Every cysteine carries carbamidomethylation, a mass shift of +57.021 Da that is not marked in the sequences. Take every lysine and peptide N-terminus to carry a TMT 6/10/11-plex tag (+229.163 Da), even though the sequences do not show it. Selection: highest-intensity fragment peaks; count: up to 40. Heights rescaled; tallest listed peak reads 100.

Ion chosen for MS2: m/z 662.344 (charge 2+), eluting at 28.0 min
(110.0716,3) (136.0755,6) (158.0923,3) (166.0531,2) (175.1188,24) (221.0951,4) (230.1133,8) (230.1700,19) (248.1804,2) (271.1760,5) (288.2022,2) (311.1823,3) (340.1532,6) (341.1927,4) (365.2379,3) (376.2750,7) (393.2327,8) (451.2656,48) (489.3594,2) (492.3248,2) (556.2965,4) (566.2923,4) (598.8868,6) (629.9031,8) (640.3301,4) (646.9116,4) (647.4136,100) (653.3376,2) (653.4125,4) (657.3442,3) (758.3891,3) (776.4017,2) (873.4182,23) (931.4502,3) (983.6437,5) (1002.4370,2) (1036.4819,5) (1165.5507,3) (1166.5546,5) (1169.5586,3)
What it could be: {"YYTTDYLR": "99%"}
Modifications: only the fixed ones
Elemental formula: C59[13C]4H91N12[15N]O18
Monoisotopic mass: 1322.6710 Da
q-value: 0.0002
Stretches of unproven order: none
Annotated peaks: y1 175.1188 | y2 288.2022 | y3 451.2656 | y4 566.2923 | y7 931.4502 | b1 393.2327 | b2 556.2965 | b3 657.3442 | b4 758.3891 | b5 873.4182 | b6 1036.4819 | y1-NH3 158.0923 | y2-NH3 271.1760 | a1 365.2379 | p-H2O^2 653.3376 | imm(Y) 136.0755 | whole tag 230.1700

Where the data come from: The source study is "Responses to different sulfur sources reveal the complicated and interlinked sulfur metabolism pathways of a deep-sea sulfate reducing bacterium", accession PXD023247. Organism of origin: Oceanidesulfovibrio marinus. Sample details: run type: fraction series; strain: CS1; material: cells. The sample was digested using trypsin. Measured on Q Exactive Plus (HCD).